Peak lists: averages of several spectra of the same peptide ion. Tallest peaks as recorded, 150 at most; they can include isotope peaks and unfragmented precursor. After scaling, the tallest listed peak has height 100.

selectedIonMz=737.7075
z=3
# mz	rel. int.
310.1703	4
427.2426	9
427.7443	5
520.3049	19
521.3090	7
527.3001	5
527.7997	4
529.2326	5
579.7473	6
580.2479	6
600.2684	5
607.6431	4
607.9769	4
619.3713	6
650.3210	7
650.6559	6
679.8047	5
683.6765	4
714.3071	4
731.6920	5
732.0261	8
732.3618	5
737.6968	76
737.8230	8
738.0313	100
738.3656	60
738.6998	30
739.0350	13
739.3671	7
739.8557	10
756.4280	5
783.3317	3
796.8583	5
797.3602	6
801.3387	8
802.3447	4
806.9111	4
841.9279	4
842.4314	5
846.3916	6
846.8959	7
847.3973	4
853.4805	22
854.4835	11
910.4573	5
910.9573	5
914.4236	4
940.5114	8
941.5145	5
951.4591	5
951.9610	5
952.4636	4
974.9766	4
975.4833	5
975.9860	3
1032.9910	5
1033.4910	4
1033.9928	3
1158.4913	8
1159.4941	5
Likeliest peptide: YVEHANSIEDLSPHVPLYK
Estimated probability: 99%
Molecular formula: C101H151N25O31; Theoretical neutral mass: 2210.1008 Da; Matched intensity: 91%; Cleavages seen: 15 of 18
Marked peaks: 310.1703 [y2], 520.3049 [y4], 619.3713 [y5], 756.4280 [y6], 853.4805 [y7], 427.2426 [y7++], 940.5114 [y8], 527.3001 [y9++], 841.9279 [y15++], 910.4573 [y16++], 974.9766 [y17++], 650.3210 [y17+++], 529.2326 [b4], 600.2684 [b5], 714.3071 [b6], 801.3387 [b7], 914.4236 [b8], 1158.4913 [b10], 579.7473 [b10++], 679.8047 [b12++], 796.8583 [b14++], 846.3916 [b15++], 951.4591 [b17++], 1032.9910 [b18++], 783.3317 [b7-H2O], 731.6920 [p-H2O+++], 732.0261 [p-NH3+++], 737.6968 [p+++], 427.7443 [y7++ isotope], 521.3090 [y4 isotope], 527.7997 [y9++ isotope], 580.2479 [b10++ isotope], 650.6559 [y17+++ isotope], 732.3618 [p-NH3+++ isotope], 738.0313 [p+++ isotope], 738.3656 [p+++ 2nd isotope], 738.6998 [p+++ 3rd isotope], 797.3602 [b14++ isotope], 802.3447 [b7 isotope], 842.4314 [y15++ isotope], 846.8959 [b15++ isotope], 847.3973 [b15++ 2nd isotope], 854.4835 [y7 isotope], 910.9573 [y16++ isotope], 941.5145 [y8 isotope], 951.9610 [b17++ isotope], 952.4636 [b17++ 2nd isotope], 975.4833 [y17++ isotope], 975.9860 [y17++ 2nd isotope], 1033.4910 [b18++ isotope], 1033.9928 [b18++ 2nd isotope], 1159.4941 [b10 isotope]

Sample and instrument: The sample was prepared from Zea mays. These are CID spectra.